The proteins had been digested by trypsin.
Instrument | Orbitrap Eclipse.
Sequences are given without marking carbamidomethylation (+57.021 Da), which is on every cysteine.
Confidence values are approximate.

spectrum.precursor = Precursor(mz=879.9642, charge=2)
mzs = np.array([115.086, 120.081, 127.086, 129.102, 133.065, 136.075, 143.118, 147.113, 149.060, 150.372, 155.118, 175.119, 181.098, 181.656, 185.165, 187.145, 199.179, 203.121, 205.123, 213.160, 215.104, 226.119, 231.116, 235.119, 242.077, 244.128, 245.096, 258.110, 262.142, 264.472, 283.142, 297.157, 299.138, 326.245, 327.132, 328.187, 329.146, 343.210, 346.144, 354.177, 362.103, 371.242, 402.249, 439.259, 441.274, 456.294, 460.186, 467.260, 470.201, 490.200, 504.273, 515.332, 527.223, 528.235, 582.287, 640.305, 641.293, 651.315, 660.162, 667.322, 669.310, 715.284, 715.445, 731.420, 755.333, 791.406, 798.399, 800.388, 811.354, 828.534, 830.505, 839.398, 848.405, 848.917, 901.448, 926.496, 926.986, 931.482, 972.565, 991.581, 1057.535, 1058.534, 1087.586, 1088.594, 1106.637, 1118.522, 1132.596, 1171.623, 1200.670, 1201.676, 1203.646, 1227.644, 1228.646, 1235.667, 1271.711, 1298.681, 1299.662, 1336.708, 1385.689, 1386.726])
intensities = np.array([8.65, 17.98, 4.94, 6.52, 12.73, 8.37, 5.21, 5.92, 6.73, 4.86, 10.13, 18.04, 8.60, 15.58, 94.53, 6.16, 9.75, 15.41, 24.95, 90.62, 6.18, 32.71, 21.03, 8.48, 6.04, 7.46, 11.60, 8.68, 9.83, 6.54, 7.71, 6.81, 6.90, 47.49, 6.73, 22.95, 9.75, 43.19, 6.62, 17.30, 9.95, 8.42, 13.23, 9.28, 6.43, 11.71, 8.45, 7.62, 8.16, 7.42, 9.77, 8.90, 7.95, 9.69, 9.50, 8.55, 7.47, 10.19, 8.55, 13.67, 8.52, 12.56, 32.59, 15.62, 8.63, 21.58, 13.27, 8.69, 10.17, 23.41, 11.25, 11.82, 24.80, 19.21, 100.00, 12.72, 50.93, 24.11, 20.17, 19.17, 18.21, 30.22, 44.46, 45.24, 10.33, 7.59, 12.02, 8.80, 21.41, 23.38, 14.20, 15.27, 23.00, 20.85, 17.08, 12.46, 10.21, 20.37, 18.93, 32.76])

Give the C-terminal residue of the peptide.
Arginine [R].

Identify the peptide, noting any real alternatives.
VMAADAIDAAVQFIPAR
Match confidence: 0.99

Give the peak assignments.
y10 isotope	1088.594
y10	1087.586
y3	343.210
y13	1386.726
y11 isotope	1201.676
y11	1200.670
b2	231.116
y9	972.565
y1	175.119
F immonium	120.081
y12	1271.711
y6	731.420
a2	203.121
y4	456.294
b5-H2O	470.201

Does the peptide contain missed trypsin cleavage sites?
No missed cleavages.